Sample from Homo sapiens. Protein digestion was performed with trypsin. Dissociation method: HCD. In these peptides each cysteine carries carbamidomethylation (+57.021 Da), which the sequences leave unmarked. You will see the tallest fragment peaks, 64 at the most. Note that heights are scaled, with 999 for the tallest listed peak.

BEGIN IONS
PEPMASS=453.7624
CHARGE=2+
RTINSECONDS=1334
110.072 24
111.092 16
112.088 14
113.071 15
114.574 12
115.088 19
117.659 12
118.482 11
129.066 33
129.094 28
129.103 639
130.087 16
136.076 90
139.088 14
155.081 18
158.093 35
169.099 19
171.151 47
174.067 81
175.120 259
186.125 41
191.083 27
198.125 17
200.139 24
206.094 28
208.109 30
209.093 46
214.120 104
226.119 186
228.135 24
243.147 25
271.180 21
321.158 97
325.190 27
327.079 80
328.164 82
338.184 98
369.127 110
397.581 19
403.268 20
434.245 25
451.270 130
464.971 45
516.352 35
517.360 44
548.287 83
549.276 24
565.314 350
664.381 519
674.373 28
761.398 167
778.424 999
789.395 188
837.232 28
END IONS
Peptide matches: {"KNVNIYR": 0.99}
Molecular formula: C40H67N13O11
Matched intensity: 65%
Source protein: 60S ribosomal export protein NMD3 (NMD3, Q96D46)
Order not shown by the fragments: none
Identified fragments: imm. R-17 112.088, imm. Y 136.076, y1-17 158.093, y1 175.120, int NV-28 186.125, int NI-28 200.139, int NV 214.120, b2-17 226.119, int NI 228.135, b2 243.147, y2-17 321.158, b3-17 325.190, int NVN 328.164, y2 338.184, y3-17 434.245, y3 451.270, y4-17 548.287, y4 565.314, y5 664.381, y6-17 761.398, y6 778.424